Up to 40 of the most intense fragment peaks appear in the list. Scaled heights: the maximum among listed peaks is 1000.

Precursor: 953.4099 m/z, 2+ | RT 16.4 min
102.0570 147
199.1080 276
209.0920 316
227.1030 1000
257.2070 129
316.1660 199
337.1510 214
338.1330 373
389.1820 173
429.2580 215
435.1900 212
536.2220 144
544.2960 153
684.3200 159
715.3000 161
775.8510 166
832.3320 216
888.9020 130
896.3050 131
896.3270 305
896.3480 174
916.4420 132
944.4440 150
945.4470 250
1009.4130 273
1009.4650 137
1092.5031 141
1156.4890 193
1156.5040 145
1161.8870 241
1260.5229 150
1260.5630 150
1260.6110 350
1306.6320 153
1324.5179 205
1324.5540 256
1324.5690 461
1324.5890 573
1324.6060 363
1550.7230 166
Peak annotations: [(199.1080, "a2+"), (209.0920, "b2-H2O+"), (227.1030, "b2+"), (316.1660, "internal PAF"), (338.1330, "b3-H2O+"), (435.1900, "b4-H2O+"), (775.8510, "y13++"), (832.3320, "y7-CH4SO+"), (888.9020, "y15++"), (896.3270, "y7+"), (1009.4130, "y8+"), (1156.4890, "y9+"), (1324.5690, "y11+")]
Matches:
1. EPEPEPAFIDEDKM[+15.9949]DQ (very likely, 90%)
Calculated mass: 1904.7986 Da
Matched intensity: 43%
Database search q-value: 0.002
Source protein: Signal transducing adapter molecule 1 (STAM, Q92783)
Taxon: Homo sapiens
Precursor neutral mass: 1904.805 Da
Order taken from the database: P4-E5, P6-A7, D10-Q16

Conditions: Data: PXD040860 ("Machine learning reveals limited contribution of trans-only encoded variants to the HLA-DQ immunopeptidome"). This sample is of Homo sapiens origin. Protease: none. Data were collected on TripleTOF 5600.